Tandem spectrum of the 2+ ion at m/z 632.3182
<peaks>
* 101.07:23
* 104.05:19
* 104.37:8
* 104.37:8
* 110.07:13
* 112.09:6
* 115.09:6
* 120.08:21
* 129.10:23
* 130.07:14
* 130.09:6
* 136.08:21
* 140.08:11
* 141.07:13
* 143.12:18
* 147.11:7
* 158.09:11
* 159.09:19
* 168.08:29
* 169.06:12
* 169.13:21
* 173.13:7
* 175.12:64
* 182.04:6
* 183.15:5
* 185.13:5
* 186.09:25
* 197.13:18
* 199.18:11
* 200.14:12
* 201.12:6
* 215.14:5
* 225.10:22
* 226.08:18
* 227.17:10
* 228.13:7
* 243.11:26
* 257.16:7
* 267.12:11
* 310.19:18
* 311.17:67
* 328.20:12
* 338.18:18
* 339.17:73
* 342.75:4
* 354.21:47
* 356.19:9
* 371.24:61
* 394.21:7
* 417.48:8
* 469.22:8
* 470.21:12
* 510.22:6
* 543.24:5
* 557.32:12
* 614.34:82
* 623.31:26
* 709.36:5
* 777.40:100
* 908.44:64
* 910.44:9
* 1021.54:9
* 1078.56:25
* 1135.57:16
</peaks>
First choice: QGGLMYGWPVR (confidence 99%)
Mods: none
Chemical formula: C58H86N16O14S
Calculated monoisotopic mass: 1262.6230 Da
Error: -0.9 ppm
Intensity explained: 72%
Cleavages seen: 9 of 10
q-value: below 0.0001
Protein match: General L-amino acid-binding periplasmic protein AapJ (aapJ_2, A0ABR4RI95)
Taxon: Bordetella bronchiseptica
Annotation:
m/z 175.12: y1
m/z 371.24: y3
m/z 557.32: y4
m/z 614.34: y5
m/z 777.40: y6
m/z 908.44: y7
m/z 1078.56: y9
m/z 1135.57: y10
m/z 186.09: b2
m/z 243.11: b3
m/z 356.19: b4
m/z 257.16: y2-NH3
m/z 354.21: y3-NH3
m/z 168.08: b2-H2O
m/z 169.06: b2-NH3
m/z 225.10: b3-H2O
m/z 226.08: b3-NH3
m/z 338.18: b4-H2O
m/z 339.17: b4-NH3
m/z 469.22: b5-H2O
m/z 470.21: b5-NH3
m/z 101.07: a1
m/z 158.09: a2
m/z 328.20: a4
m/z 623.31: p-H2O^2
m/z 169.13: PV-CO internal
m/z 197.13: PV internal
m/z 228.13: GGL internal
m/z 104.05: immonium M
m/z 112.09: immonium R-NH3
m/z 136.08: immonium Y
m/z 159.09: immonium W

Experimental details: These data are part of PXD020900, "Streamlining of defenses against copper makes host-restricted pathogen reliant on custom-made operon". The sample material stems from Bordetella bronchiseptica. Sample conditions: material: cells; medium: Stainer-Scholte medium. Enzymatic digestion was performed using trypsin. Tandem mass spectra were obtained on Q Exactive.